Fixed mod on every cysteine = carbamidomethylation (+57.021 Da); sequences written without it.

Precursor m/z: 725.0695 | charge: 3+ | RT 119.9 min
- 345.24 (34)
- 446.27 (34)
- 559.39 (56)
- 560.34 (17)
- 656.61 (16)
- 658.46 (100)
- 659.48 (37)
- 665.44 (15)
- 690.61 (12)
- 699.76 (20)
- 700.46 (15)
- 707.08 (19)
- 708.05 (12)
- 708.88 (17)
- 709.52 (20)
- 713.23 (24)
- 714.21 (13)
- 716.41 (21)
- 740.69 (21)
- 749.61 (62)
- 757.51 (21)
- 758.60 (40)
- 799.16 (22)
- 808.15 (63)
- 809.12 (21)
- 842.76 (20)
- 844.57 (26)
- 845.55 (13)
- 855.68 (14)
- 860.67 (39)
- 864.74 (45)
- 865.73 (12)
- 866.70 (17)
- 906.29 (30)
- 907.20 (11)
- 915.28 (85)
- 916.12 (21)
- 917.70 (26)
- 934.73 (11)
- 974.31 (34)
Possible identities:
* ILLNPQ(+0.98)DKDGSFSVVITGLR, 55%
* ILLN(+0.98)PQDKDGSFSVVITGLR, 10%
* none of these, 35%
These differ only in where the modification sits.
Ions assigned for the leading candidate: 345.24 y(3)+, 446.27 y(4)+, 559.39 y(5)+, 658.46 y(6)+, 757.51 y(7)+, 844.57 y(8)+, 860.67 y(16)++, 917.70 y(17)++, 974.31 y(18)++, 665.44 b(12)++, 708.88 b(13)++, 758.60 b(14)++, 808.15 b(15)++, 864.74 b(16)++, 915.28 b(17)++, 749.61 b(14)-H2O++, 799.16 b(15)-H2O++, 855.68 b(16)-H2O++, 934.73 b(18)-H2O++, 560.34 y(5)+ isotope, 659.48 y(6)+ isotope, 845.55 y(8)+ isotope

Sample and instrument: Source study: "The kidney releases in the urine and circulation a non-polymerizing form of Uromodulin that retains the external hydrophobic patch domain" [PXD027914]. In terms of species, the sample is from Homo sapiens. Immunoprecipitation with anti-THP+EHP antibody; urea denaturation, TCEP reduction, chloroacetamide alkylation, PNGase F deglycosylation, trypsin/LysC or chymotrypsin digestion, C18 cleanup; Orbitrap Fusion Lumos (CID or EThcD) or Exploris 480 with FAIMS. Digestion protease: trypsin. Frag. method: CID. Fragments were measured at unit resolution, so match them within 0.5 m/z.